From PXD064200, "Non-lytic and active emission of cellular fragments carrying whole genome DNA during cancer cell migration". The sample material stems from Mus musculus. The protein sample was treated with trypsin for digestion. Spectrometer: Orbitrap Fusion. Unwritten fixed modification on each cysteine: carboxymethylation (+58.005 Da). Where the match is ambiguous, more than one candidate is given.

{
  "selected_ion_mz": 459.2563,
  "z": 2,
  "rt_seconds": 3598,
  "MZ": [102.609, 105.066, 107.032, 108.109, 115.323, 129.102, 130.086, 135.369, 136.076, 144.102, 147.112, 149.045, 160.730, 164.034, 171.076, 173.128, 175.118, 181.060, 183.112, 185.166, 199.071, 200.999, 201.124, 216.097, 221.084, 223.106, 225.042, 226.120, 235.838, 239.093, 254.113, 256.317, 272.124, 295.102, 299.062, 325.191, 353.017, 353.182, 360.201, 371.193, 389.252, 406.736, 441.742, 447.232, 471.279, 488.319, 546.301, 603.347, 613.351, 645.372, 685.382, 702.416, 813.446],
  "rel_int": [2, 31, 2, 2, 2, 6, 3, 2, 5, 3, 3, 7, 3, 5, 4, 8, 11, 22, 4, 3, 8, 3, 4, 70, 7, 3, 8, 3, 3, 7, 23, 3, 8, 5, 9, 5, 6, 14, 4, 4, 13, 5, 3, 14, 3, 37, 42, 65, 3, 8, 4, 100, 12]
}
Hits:
#1 SQVDVTLR (0.98)
PTMs: none; Formula: C38H68N12O14; Monoisotopic mass: 916.4978 Da; Mass error: +0.3 ppm; Bonds covered: 5 of 7; Neutral mass: 916.498 Da; Order not shown by the fragments: S1-Q2, T6-L7
Fragment assignments: y(1) = 175.118 | y(3) = 389.252 | y(4) = 488.319 | y(5) = 603.347 | y(6) = 702.416 | b(2) = 216.097 | y(6)-17 = 685.382 | y(7)-17 = 813.446 | y(7)-18^2 = 406.736 | b(2)-17 = 199.071 | internal VT-28 = 173.128 | internal VT-18 = 183.112 | internal VT = 201.124